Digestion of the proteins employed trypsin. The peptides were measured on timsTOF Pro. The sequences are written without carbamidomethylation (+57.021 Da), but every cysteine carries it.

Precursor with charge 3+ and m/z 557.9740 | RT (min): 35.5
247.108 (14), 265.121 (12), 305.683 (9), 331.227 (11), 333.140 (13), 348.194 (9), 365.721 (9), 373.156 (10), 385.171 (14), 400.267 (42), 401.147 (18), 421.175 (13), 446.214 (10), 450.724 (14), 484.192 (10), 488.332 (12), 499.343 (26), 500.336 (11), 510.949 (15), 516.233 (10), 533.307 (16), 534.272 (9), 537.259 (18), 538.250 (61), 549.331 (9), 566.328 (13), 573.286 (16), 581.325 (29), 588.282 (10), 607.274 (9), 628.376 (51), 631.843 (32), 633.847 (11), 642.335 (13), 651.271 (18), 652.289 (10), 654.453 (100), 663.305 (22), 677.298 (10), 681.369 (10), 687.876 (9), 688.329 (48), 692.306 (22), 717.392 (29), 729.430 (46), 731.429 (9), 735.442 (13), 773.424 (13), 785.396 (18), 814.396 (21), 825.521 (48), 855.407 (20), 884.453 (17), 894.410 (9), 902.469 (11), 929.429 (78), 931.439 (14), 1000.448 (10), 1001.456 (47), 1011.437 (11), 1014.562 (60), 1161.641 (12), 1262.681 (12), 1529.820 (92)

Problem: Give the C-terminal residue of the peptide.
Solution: Arginine (R).

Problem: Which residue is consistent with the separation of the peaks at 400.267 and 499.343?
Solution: The spacing of 99.076 matches valine (V), whose residue mass is 99.068.

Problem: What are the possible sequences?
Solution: AAPAVTFGDITEVPKR (high)

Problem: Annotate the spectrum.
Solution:
1529.820 y14
1014.562 y9
628.376 y5
729.430 y6
400.267 y3
631.843 y11++
581.325 y10++
499.343 y4
421.175 internal TFGD
1262.681 y11
1161.641 y10
681.369 y12++
305.683 y5-H2O++
348.194 internal VTF